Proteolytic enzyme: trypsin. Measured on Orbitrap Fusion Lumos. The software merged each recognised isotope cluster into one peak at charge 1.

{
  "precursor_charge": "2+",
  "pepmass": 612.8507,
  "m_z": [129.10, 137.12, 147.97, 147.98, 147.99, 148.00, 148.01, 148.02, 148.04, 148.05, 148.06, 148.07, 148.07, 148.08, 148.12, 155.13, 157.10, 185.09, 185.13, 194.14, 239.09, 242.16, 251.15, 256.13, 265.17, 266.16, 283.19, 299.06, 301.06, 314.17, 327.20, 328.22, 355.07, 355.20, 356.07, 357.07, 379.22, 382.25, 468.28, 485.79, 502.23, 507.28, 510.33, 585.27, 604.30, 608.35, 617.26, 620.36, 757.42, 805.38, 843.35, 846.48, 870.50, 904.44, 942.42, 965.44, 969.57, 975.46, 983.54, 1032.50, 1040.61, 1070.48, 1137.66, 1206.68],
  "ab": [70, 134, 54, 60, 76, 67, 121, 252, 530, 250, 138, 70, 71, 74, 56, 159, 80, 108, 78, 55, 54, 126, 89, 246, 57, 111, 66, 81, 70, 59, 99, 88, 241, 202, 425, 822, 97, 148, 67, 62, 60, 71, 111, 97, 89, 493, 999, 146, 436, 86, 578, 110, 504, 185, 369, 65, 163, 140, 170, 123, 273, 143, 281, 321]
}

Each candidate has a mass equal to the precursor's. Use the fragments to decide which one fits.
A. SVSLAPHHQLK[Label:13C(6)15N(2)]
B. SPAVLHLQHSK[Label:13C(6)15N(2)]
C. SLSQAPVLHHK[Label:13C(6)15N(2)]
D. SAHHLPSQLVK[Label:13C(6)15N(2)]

B, SPAVLHLQHSK[Label:13C(6)15N(2)].

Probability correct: 99%
Fragment matches: y1-18 = 137.12, y1 = 155.13, a2 = 157.10, b2 = 185.09, y2 = 242.16, b3 = 256.13, a4 = 327.20, b4 = 355.20, y3 = 379.22, b5 = 468.28, y4 = 507.28, y5 = 620.36, y6 = 757.42, b8 = 846.48, y7 = 870.50, y8 = 969.57, b9 = 983.54, y9 = 1040.61, y10 = 1137.66